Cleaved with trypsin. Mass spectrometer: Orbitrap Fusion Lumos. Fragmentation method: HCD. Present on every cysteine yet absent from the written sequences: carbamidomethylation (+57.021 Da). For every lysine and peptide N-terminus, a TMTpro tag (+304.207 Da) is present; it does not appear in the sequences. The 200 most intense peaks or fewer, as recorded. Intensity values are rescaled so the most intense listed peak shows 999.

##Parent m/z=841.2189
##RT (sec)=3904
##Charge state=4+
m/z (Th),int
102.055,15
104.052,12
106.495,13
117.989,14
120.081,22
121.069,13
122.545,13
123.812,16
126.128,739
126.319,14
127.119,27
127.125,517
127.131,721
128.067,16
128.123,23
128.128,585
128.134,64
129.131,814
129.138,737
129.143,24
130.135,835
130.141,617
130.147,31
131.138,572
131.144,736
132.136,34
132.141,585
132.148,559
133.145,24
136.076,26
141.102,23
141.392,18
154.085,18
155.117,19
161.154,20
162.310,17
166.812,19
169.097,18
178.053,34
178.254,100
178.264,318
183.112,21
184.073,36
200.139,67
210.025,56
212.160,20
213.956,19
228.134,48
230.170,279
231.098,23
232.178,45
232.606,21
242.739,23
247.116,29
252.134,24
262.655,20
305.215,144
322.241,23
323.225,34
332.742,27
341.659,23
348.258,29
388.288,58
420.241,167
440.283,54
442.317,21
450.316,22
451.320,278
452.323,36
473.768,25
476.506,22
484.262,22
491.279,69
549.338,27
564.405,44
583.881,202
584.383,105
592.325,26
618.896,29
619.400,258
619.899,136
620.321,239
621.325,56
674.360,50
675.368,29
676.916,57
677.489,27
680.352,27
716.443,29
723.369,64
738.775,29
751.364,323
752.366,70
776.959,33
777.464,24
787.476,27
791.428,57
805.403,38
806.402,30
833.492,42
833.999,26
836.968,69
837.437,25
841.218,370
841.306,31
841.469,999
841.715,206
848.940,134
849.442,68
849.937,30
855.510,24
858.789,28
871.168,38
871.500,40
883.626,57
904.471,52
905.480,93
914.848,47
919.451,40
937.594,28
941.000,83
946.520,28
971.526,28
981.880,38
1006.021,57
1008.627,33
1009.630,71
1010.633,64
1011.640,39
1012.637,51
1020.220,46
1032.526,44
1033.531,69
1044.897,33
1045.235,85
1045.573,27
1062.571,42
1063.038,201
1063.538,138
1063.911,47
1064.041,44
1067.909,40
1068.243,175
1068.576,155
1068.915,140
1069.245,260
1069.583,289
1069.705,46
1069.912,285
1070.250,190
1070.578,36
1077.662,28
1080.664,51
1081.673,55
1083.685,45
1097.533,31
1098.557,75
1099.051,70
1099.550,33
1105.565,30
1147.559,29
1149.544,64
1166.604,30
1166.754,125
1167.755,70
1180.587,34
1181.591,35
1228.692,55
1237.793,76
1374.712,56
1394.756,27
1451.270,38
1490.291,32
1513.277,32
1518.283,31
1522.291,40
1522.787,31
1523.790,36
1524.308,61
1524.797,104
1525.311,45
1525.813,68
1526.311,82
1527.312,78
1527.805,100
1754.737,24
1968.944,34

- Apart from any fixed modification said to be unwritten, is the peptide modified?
  None to report.

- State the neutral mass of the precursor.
  3360.846 Da; that is (m/z − 1.00728) times 4.

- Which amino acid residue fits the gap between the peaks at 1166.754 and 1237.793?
  Taking the difference yields 71.039, in agreement with alanine (A), residue mass 71.037.

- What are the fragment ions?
  m/z 451.320: y1
m/z 883.626: y2
m/z 442.317: y2 2+
m/z 1069.705: y3
m/z 1166.754: y4
m/z 583.881: y4 2+
m/z 1237.793: y5
m/z 619.400: y5 2+
m/z 676.916: y6 2+
m/z 776.959: y8 2+
m/z 833.492: y9 2+
m/z 871.168: y15 3+
m/z 914.848: y16 3+
m/z 420.241: b1
m/z 491.279: b2
m/z 620.321: b3
m/z 751.364: b4
m/z 919.451: b6
m/z 1149.544: b8
m/z 791.428: b9 2+
m/z 848.940: b10 2+
m/z 905.480: b11 2+
m/z 941.000: b12 2+
m/z 1063.038: b14 2+
m/z 1098.557: b15 2+
m/z 592.325: a3
m/z 723.369: a4
m/z 836.968: prec-NH3 4+
m/z 841.218: prec 4+
m/z 141.102: PA-CO internal
m/z 169.097: PA internal
m/z 231.098: TE internal
m/z 716.443: PWK internal
m/z 787.476: APWK internal
m/z 946.520: PATEKD internal
m/z 102.055: imm. E
m/z 104.052: imm. M
m/z 305.215: intact tag
m/z 126.128: tag reporter
m/z 127.119: tag reporter
m/z 127.125: tag reporter
m/z 127.131: tag reporter
m/z 128.123: tag reporter
m/z 128.128: tag reporter
m/z 128.134: tag reporter
m/z 129.131: tag reporter
m/z 129.138: tag reporter
m/z 129.143: tag reporter
m/z 130.135: tag reporter
m/z 130.141: tag reporter
m/z 130.147: tag reporter
m/z 131.138: tag reporter
m/z 131.144: tag reporter
m/z 132.136: tag reporter
m/z 132.141: tag reporter
m/z 132.148: tag reporter
m/z 133.145: tag reporter
m/z 452.323: y1 13C
m/z 584.383: y4 2+ 13C
m/z 619.899: y5 2+ 13C
m/z 621.325: b3 13C
m/z 752.366: b4 13C
m/z 777.464: y8 2+ 13C
m/z 833.999: y9 2+ 13C
m/z 841.469: prec 4+ 13C
m/z 841.715: prec 4+ 13C2
m/z 849.442: b10 2+ 13C
m/z 849.937: b10 2+ 13C2
m/z 871.500: y15 3+ 13C
m/z 1063.538: b14 2+ 13C
m/z 1064.041: b14 2+ 13C2
m/z 1099.051: b15 2+ 13C
m/z 1099.550: b15 2+ 13C2
m/z 1167.755: y4 13C

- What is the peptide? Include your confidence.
  1) DAEMPATEKDLAEDAPWKK | confident

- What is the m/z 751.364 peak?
  m/z 751.364: b4, the first 4 residues (DAEM), charge 1+.

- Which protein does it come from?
  Filamin-A (Flna, Q8BTM8), residues 25 to 43.